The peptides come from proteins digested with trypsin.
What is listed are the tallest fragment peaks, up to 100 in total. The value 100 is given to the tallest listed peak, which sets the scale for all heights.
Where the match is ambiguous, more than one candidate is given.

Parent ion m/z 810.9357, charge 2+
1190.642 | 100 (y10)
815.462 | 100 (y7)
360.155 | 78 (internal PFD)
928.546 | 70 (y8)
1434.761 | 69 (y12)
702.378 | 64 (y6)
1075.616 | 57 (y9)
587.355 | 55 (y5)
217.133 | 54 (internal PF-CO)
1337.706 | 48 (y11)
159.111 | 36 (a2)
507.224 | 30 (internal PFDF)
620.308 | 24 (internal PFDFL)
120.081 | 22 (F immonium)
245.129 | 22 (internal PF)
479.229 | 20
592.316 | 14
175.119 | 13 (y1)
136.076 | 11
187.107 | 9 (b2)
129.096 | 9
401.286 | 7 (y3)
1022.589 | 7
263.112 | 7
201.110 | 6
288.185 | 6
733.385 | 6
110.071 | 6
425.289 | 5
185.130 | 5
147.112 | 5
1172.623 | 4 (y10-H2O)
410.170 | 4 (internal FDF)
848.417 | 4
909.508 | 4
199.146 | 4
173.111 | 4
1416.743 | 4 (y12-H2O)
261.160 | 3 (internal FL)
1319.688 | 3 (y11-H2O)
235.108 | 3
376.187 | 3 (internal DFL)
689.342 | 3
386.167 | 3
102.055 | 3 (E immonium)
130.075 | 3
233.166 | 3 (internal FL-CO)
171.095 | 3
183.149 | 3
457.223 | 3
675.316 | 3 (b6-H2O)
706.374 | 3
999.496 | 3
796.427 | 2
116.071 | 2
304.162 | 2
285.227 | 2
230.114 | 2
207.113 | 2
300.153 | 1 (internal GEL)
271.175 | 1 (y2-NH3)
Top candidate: SVPFDFLIDGELLR
ID confidence: confident, 99%
Chemical formula: C76H117N17O22
Monoisotopic mass: 1619.8559 Da
Residues the ladder does not order: S1-V2, G10-E11